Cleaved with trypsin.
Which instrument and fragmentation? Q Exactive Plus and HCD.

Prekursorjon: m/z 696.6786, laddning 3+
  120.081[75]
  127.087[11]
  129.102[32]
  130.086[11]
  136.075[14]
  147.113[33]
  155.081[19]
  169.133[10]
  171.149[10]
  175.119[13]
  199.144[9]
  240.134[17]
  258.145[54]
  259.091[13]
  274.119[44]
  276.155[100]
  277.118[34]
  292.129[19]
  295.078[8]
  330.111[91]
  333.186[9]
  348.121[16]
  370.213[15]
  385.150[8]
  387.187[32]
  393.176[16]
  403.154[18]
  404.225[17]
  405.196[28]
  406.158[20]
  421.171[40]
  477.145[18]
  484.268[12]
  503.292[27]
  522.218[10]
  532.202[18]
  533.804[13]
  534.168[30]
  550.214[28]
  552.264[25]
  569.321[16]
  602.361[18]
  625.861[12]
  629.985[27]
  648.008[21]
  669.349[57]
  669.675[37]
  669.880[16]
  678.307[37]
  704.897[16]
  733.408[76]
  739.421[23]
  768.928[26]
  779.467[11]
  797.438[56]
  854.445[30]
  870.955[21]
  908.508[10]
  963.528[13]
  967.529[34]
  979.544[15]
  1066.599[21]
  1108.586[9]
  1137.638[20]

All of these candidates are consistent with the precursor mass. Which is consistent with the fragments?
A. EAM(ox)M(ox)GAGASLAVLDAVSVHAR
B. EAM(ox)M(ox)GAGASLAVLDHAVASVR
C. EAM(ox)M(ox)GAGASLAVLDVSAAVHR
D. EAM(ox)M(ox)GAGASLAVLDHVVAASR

The answer is D, EAM(ox)M(ox)GAGASLAVLDHVVAASR. Count of matched b and y ions: 17 for A, 18 for B, 17 for C and 21 for D.

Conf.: near certain, 99%
Peak assignments: b(3)-18 330.111, y(15)^2 733.408, y(17)^2 797.438, y(9) 967.529, b(5)-18 534.168, y(8) 854.445, y(5) 503.292, y(19)^3 629.985, y(16)^2 768.928, y(7) 739.421, y(18)^2 870.955, y(10) 1066.599, y(11) 1137.638, y(6) 602.361, b(4)-18 477.145, y(4) 404.225, y(11)^2 569.321, y(14)^2 704.897, b(3) 348.121, y(7)^2 370.213, y(10)^2 533.804, y(1) 175.119, y(12)^2 625.861, y(9)^2 484.268, y(3) 333.186